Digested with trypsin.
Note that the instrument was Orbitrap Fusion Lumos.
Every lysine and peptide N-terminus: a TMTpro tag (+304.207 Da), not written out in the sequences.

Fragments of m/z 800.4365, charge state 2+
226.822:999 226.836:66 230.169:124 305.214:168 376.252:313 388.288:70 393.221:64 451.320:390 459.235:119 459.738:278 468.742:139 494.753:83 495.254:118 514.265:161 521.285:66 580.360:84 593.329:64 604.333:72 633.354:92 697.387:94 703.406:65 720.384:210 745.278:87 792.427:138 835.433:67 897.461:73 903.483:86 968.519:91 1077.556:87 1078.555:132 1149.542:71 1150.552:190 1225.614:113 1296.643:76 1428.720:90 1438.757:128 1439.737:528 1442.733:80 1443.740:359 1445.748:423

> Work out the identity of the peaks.
  451.32 y1
  697.39 y3
  897.46 y5
  376.25 b1
  604.33 b4
  703.41 b5
  903.48 b7
  1149.54 b9
  305.21 tag ion

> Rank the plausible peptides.
1. ANGGVAEMDK, probability 0.98

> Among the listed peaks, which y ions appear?
y1, y3 and y5.